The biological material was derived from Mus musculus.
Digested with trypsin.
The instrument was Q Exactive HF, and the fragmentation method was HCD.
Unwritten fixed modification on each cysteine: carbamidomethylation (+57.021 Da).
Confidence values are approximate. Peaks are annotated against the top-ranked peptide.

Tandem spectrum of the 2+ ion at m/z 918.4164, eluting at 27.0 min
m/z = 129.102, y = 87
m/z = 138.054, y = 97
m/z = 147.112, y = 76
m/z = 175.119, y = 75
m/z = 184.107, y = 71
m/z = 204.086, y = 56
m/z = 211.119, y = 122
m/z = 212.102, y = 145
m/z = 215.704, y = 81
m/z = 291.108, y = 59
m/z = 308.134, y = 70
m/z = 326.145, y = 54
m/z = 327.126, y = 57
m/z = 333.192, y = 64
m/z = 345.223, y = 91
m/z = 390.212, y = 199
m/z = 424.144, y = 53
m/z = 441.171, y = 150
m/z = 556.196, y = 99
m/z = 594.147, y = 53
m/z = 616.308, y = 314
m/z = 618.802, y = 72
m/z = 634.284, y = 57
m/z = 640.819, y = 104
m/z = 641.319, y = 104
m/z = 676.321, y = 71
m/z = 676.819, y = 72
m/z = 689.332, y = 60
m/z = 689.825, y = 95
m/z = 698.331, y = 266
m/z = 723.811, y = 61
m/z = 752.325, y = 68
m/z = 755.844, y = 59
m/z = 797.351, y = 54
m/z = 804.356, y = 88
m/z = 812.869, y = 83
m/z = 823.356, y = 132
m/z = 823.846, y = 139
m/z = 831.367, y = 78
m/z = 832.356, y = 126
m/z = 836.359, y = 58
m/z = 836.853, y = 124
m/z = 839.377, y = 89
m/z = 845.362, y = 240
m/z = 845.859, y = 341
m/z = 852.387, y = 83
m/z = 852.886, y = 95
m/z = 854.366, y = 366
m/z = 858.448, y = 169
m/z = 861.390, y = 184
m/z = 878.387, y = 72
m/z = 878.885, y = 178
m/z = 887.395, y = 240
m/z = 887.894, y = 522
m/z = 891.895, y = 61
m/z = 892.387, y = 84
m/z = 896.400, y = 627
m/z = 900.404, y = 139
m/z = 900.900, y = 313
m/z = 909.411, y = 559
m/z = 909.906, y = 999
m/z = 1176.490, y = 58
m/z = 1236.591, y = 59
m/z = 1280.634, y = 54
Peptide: none found